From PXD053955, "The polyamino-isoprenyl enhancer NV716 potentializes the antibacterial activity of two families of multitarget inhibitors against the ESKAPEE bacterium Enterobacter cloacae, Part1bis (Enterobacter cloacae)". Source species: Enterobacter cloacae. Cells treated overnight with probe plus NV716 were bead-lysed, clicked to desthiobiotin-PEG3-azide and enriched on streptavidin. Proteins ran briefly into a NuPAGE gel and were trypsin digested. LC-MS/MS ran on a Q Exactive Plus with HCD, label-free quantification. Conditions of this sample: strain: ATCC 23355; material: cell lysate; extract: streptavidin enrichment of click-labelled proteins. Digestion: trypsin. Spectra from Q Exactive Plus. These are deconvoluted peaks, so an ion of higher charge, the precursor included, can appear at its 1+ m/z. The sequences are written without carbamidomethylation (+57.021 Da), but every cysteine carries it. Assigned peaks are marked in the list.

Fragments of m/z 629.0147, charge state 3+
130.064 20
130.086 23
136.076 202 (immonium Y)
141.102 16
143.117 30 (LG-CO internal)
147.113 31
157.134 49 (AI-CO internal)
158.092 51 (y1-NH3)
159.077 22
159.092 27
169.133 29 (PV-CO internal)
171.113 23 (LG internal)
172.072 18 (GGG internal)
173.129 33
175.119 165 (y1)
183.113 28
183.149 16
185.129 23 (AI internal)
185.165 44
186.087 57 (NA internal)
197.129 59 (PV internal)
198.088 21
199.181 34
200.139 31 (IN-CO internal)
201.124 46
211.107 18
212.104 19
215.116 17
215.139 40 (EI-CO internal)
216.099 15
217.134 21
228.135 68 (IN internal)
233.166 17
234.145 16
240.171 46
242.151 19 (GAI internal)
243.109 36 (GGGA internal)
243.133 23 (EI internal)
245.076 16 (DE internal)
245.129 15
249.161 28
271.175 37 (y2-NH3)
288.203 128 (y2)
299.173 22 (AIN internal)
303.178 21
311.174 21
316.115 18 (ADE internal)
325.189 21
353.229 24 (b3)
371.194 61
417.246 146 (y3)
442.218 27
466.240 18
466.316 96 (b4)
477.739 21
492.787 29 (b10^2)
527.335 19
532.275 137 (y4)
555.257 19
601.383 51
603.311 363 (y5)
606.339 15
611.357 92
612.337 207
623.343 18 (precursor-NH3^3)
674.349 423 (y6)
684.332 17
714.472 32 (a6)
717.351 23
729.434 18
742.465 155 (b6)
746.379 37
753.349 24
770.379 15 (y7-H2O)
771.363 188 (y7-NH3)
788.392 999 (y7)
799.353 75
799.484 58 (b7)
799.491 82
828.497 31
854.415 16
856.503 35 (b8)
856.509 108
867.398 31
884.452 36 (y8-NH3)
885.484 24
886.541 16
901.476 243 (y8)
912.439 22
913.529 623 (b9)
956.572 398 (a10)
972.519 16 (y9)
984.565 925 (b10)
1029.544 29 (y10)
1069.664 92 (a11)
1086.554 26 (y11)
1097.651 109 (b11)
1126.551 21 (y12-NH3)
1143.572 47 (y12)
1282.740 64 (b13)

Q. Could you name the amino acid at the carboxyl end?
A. R = arginine.

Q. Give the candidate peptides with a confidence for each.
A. RPVLYLGGGAINAADEIR (high)